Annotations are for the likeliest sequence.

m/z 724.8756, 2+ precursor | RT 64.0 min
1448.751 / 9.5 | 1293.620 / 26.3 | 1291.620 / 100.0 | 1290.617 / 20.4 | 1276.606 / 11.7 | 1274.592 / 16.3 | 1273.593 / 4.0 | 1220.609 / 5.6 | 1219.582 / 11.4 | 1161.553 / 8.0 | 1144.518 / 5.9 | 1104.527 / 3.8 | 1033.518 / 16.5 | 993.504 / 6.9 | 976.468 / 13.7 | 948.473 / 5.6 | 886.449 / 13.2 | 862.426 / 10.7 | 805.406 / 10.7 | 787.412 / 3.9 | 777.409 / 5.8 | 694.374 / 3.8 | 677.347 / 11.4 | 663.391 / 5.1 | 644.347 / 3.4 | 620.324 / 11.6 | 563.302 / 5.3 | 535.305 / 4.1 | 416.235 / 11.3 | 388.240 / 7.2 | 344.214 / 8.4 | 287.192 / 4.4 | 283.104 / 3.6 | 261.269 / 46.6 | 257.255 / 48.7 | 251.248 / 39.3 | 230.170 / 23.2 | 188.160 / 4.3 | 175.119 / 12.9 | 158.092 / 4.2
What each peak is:
y1 +R	175.119
y6	644.347
y9 +GGQ	886.449
y10 +F	1033.518
b1 +[TMT6plex]-G	287.192
b2 +E	416.235
b3 +F	563.302
b4 +G	620.324
b5 +G	677.347
b6 +Q	805.406
b7 +G	862.426
b8 +N	976.468
b9 +Q	1104.527
b10 +G	1161.553
y1-NH3	158.092
b10-NH3	1144.518
a2	388.240
a3	535.305
a6	777.409
a8	948.473
precursor	1448.751
intact tag	230.170
Best hit: [TMT6plex]-GEFGGQGNQGIR [99%]
PTMs: a TMT 6/10/11-plex tag on the N-terminus | Formula: C58[13C]4H98N19[15N]O20 | Monoisotopic mass: 1447.7371 Da | Intensity explained: 36% | Bonds covered: 11 of 11 | Source protein: Collagen, type IV, alpha (MGAL_10B012425, A0A8B6CMT7) | Location: 76-87 | Taxon: Mytilus galloprovincialis | Order not shown by the fragments: none

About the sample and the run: The sample was taken from Mytilus galloprovincialis. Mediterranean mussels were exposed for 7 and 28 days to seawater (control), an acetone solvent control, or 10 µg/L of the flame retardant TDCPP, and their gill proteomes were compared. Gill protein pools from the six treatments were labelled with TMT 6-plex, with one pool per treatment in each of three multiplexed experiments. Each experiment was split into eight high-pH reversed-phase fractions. Conditions of this sample: run type: fraction series; material: gills; mixed conditions: control, solvent control (acetone) and TDCPP 10 µg/L at 7 and 28 days; extract: high pH reversed-phase peptide fraction; fraction: fraction 3. Proteins were proteolysed with trypsin. The mass spectrometer used for acquisition was LTQ Orbitrap Elite.